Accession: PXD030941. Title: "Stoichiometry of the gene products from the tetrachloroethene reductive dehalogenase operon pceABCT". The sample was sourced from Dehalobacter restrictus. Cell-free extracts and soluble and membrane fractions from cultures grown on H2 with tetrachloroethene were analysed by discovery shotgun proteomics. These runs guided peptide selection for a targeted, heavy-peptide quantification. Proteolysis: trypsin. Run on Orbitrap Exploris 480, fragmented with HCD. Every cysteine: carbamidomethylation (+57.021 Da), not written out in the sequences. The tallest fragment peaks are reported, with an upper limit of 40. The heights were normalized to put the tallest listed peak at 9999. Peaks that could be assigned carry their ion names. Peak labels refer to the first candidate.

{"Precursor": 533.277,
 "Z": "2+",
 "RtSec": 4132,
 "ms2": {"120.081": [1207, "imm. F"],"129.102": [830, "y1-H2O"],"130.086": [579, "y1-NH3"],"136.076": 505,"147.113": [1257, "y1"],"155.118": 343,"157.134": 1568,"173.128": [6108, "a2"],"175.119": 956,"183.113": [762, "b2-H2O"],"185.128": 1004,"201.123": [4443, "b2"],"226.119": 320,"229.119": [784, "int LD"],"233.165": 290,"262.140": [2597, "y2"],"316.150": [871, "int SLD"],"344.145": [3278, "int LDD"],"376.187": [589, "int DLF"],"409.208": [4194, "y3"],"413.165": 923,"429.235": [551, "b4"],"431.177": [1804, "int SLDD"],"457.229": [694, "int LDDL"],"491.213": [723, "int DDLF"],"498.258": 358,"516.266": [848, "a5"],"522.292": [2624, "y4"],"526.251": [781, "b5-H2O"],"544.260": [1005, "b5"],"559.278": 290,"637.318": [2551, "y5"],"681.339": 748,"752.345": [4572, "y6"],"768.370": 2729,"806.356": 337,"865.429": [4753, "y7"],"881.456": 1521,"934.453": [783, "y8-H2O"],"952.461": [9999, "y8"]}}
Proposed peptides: {"ISLDDLFDK": "99%"}
Modified residues: none; Calculated mass: 1064.5390 Da; Backbone bonds with an ion: 8 of 8; From protein: Translation initiation factor IF-2 (infB, A0A857DH42); Order taken from the database: none